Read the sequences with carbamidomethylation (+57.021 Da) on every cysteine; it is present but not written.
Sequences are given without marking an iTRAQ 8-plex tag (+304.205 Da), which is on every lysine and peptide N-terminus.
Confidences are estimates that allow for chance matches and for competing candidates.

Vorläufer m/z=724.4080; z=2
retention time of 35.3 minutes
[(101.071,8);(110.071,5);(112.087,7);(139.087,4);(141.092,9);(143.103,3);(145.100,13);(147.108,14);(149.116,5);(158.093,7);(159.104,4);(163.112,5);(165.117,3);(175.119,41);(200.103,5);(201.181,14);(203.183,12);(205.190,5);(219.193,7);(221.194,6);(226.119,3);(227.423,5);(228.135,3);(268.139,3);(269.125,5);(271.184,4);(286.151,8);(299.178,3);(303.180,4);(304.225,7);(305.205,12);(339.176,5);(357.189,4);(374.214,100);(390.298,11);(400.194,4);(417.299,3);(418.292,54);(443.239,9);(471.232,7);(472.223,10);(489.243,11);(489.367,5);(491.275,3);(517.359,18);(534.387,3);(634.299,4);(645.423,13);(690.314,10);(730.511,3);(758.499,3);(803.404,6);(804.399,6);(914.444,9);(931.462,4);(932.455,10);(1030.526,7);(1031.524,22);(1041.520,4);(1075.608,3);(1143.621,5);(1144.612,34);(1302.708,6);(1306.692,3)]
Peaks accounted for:
ion	m/z
immonium Q	101.07
immonium R-NH3	112.09
y1-NH3	158.09
y1	175.12
int. AQ	200.10
int. VQ	228.14
y2-NH3	286.15
y2	303.18
y3-NH3	357.19
y3	374.21
a1	390.30
b1	418.29
y4-H2O	471.23
y4-NH3	472.22
y4	489.24
a2	489.37
b2	517.36
b3	645.42
y7	690.31
a4	730.51
b4	758.50
y8	803.40
y9-NH3	914.44
y9	931.46
y10	1030.53
Candidates:
1. LVQIGGSN(+0.98)AQR (0.99)
Theoretical neutral mass: 1446.8097 Da; Intensity explained: 57%; Cleavages seen: 8 of 10; Observed mass: 1446.801 Da; Order not fixed by the main ion series: G5-S7

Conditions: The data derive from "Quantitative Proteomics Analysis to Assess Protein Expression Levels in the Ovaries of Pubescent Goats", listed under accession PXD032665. Species sampled: Capra hircus. Experimental condition: strain: Anhui white goat; material: ovary; itraq mix: prepubertal and pubertal ovaries. Protease used: trypsin. The peptides were measured on Q Exactive HF.